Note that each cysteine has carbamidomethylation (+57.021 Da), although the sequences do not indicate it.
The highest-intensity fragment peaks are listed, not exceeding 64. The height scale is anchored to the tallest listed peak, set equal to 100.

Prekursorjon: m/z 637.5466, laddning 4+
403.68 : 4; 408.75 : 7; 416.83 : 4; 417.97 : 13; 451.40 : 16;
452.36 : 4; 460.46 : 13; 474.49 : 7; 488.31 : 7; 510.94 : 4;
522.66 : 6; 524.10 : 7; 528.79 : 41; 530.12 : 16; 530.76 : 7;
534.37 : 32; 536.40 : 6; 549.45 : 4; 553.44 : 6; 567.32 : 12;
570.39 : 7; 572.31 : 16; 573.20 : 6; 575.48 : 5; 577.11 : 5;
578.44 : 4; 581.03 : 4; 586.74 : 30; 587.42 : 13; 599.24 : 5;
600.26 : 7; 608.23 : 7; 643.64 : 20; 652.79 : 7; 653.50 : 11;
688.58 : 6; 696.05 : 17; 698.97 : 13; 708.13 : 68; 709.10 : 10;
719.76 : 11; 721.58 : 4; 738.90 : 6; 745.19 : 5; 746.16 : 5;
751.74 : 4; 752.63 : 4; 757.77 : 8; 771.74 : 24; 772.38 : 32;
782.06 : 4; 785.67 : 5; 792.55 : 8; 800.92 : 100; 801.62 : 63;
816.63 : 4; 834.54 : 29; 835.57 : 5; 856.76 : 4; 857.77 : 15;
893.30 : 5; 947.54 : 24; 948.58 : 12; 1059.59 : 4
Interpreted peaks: y4 488.31; y9 1059.59; y10^2 586.74; y11^2 643.64; y12^2 708.13; y13^2 800.92; y13^3 534.37; y14^3 572.31; y20^3 771.74; b8 834.54; b8^2 417.97; b9 947.54; b10^2 567.32; y12-H2O^2 698.97; y14^2 or b15-H2O^2 857.77; b8 13C 835.57; b9 13C 948.58
Suggested sequence: SM(ox)GGKEDLIWELLN(deam)QAQEHFGK
Certainty: 50%
Runners-up: SM(ox)GGKEDLIWELLNQ(deam)AQEHFGK, 35%; SM(ox)GGKEDLIWELLNQAQ(deam)EHFGK, 15%
From protein: Serotransferrin (TF, P02787) | Location: 274-295

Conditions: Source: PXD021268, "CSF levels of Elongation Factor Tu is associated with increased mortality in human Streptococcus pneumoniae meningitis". The sample was obtained from Homo sapiens. The sample: material: cerebrospinal fluid; clinical group: pneumococcal meningitis; time: hospital admission, before antibiotics. The enzyme used for digestion was trypsin. Instrument: LTQ Orbitrap; fragmentation: CID. MS2 resolution: low (0.5 m/z tolerance).